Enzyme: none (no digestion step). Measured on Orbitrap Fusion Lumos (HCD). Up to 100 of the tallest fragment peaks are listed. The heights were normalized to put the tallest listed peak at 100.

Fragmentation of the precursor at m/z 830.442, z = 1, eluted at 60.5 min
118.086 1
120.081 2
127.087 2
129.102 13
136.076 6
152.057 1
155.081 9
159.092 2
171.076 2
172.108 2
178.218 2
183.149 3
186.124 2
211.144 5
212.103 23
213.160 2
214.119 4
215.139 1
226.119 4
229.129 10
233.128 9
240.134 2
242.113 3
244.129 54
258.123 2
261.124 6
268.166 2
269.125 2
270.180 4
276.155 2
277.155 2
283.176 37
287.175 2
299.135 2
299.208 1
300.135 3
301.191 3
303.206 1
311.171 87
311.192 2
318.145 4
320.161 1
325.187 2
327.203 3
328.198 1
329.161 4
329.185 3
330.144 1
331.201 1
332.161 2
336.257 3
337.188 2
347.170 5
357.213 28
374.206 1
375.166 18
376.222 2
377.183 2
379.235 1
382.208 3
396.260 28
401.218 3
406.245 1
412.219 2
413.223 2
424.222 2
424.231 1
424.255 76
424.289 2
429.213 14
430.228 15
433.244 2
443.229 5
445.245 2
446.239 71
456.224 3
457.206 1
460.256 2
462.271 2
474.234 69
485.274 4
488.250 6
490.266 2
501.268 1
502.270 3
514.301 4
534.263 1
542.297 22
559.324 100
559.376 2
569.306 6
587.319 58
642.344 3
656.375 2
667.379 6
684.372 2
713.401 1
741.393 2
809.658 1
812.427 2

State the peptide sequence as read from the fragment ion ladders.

The precursor is at m/z 830.442, its charge is 1+, and its neutral mass is 829.435 Da.

y series, read from the C-terminus, starting from water plus a proton (19.018):
y ion 244.129: +225.111 = possibly P + Q (order not shown)
y ion 357.213: +113.084 = L/I
y ion 667.379: +310.166 = an open gap
The whole peptide (MH+) lies 163.06 above the last y ion, matching Y

The b-ion series, read from the N-terminus, with a start of 1.007 (one proton):
b2 261.124: +260.117 = possibly L/I + M(+15.99), or P + Y (order not shown)
b3 318.145: +57.021 = G
b4 375.166: +57.021 = G
b5 474.234: +99.068 = V
b6 587.319: +113.085 = L/I
b7 684.372: +97.053 = P
b8 741.393: +57.021 = G
End of the b ladder to MH+ - H2O: 71.04 = A

Joining the ladders at b 261.124 and y 667.379: 97.05 = P

The peptide matched here is YPGGVLPGA; its mass is calculated as 829.433 Da. Telling L from I takes more than these masses.

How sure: 0.99
Identified fragments: {"a6": 559.32, "int PGGV": 311.17, "int PGGVL": 424.26, "a5": 446.24, "b5": 474.23, "b6": 587.32, "y3": 244.13, "y4": 357.21, "int PGG": 212.10, "b4": 375.17, "a2": 233.13, "b2": 261.12, "y8": 667.38, "immonium Y": 136.08, "b6-H2O": 569.31, "a4": 347.17, "int GVL": 270.18, "b3": 318.15, "y3-H2O": 226.12, "int GGV": 214.12, "b5-H2O": 456.22, "int GGVL": 327.20, "parent-H2O": 812.43, "a7": 656.38, "b7": 684.37, "b8": 741.39, "int LPG": 268.17, "a8": 713.40}